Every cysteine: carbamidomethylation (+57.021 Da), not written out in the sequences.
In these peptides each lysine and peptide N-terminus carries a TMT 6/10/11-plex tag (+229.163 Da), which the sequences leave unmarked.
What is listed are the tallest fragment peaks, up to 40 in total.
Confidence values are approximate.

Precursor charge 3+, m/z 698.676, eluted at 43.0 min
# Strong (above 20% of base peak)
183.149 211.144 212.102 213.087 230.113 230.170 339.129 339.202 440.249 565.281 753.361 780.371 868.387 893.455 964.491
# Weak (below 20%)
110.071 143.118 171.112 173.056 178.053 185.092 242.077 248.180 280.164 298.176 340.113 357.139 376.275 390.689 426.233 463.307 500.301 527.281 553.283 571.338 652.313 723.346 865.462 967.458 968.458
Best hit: GYDSAGLAVVDAEGHM[+15.9949]TR
How sure: high
Elemental formula: C85[13C]4H141N24[15N]O31S | Calculated monoisotopic mass: 2093.0051 Da | Intensity explained: 47%
Peak annotations: 110.07: imm. H; 212.10: y3++; 230.17: cleaved tag; 553.28: y5-CH4SO+; 565.28: b3+; 652.31: b4+; 723.35: b5+; 753.36: y7-CH4SO+; 780.37: b6+; 865.46: a7+; 868.39: y8-CH4SO+; 893.46: b7+; 964.49: b8+; 967.46: y9-CH4SO+; 968.46: y9-CH4SO+ M+1

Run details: The peptides come from proteins digested with trypsin.